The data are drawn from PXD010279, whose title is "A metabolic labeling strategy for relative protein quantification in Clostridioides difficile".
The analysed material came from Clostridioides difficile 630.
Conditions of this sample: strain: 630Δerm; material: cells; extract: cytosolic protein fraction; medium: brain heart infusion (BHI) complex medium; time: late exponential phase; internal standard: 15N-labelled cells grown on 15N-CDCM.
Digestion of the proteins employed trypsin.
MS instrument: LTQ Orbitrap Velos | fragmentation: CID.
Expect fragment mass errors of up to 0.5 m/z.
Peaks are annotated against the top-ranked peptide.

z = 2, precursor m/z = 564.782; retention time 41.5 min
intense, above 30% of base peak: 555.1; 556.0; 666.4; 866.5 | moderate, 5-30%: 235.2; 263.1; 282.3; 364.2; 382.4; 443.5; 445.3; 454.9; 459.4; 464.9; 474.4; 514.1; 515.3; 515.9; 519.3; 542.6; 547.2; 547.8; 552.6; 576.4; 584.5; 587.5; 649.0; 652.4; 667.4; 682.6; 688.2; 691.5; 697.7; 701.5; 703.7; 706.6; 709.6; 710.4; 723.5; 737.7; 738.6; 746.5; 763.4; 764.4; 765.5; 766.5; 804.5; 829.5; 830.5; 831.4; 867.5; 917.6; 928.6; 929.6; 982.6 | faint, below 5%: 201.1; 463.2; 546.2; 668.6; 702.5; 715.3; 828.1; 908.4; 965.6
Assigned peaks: 556.0 [precursor-H2O++]; 866.5 [y7]; 666.4 [y5]; 867.5 [y7 isotope]; 235.2 [a2]; 263.1 [b2]; 765.5 [y6]; 445.3 [b4-H2O]; 667.4 [y5 isotope]; 519.3 [y4]; 982.6 [b8]; 364.2 [b3]; 766.5 [y6 isotope]; 463.2 [b4]
First choice: YVTVFEENK
Posterior probability: 0.99
Other candidates: -
Chemical formula: C52H77N11O17 | Cleavages seen: 5 of 8 | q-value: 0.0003 | Residues whose order the peaks leave open: Y1-V2, E6-N8